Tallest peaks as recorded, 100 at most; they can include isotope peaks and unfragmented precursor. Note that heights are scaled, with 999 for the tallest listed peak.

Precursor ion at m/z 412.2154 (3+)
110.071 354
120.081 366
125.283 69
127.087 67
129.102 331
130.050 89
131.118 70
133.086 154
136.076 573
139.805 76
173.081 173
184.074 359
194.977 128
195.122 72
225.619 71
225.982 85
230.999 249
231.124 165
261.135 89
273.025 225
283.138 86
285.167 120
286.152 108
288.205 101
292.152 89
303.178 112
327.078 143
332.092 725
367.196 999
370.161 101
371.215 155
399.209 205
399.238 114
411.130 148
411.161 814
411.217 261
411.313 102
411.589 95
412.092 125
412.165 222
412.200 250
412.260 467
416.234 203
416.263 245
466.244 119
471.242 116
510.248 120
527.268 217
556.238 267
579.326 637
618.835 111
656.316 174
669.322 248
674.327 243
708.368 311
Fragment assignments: y(2) 288.21, y(3) 416.26, y(4) 579.33, y(5) 708.37, b(2) 285.17, b(3) 399.21, b(4) 527.27, b(5) 656.32, y(3)-NH3 399.24, b(4)-NH3 510.25, a(3) 371.22, imm Y 136.08
Shortlist:
1) RQNQEYQRL (confident, 99%)
PTMs: none
Elemental formula: C51H83N19O17
Backbone bonds with an ion: 6 of 8
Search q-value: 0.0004
Protein: Keratin, type I cytoskeletal 19 (KRT19, P08727)
Precursor neutral mass: 1233.624 Da
Order not fixed by the main ion series: R1-Q2, R8-L9

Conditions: The analysed material came from Homo sapiens. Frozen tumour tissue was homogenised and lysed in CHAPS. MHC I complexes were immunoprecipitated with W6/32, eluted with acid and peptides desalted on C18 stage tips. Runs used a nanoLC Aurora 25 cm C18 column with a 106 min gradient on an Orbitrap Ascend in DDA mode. Experimental condition: material: primary tumor tissue (colon); clinical group: mucinous adenocarcinoma; extract: HLA class I peptides (W6/32 immunoprecipitation). Protease: none. Run on Orbitrap Ascend.